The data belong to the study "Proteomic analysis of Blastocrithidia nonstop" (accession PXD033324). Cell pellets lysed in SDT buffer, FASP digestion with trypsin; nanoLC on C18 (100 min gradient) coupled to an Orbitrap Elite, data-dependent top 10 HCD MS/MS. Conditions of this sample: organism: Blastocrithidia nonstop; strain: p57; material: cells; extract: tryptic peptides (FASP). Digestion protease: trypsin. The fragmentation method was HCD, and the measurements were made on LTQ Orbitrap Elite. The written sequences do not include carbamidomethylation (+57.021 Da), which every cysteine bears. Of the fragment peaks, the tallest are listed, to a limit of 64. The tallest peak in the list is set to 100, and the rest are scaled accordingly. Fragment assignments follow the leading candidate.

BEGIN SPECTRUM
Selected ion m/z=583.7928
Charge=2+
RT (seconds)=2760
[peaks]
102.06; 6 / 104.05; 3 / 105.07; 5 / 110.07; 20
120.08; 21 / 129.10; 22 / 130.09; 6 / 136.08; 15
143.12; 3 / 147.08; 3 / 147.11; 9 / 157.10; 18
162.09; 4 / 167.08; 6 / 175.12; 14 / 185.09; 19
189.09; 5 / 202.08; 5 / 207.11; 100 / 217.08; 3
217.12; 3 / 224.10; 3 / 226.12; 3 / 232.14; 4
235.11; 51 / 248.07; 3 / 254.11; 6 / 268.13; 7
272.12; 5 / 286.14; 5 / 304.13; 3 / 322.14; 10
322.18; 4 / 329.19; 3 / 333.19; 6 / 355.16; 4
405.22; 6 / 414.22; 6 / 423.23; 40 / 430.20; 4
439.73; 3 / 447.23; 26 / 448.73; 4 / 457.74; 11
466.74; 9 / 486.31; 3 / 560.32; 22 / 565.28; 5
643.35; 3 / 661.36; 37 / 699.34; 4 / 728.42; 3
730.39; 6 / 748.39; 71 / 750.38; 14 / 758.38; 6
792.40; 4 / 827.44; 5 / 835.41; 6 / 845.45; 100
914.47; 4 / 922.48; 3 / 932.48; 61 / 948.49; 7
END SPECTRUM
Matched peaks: 175.12 is y1 | 232.14 is y2 | 333.19 is y3 | 447.23 is y4 | 560.32 is y5 | 661.36 is y6 | 748.39 is y7 | 845.45 is y8 | 423.23 is y8(2+) | 932.48 is y9 | 466.74 is y9(2+) | 235.11 is b2 | 322.14 is b3 | 430.20 is y4-NH3 | 643.35 is y6-H2O | 322.18 is y6-H2O(2+) | 730.39 is y7-H2O | 827.44 is y8-H2O | 414.22 is y8-H2O(2+) | 914.47 is y9-H2O | 457.74 is y9-H2O(2+) | 304.13 is b3-H2O | 207.11 is a2 | 157.10 is internal SP-CO | 167.08 is internal SP-H2O | 185.09 is internal SP | 189.09 is internal ST | 254.11 is internal SPS-H2O | 268.13 is internal PST-H2O | 272.12 is internal SPS | 286.14 is internal PST | 120.08 is imm F
Best match: SFSPSTINTGR
Est. probability: 0.99
PTMs: none
Formula: C49H79N15O18
Mass error: -1.5 ppm
Matched intensity: 78%
Cleavages seen: 9 of 10
Measured neutral mass: 1165.571 Da
Order taken from the database: S1-F2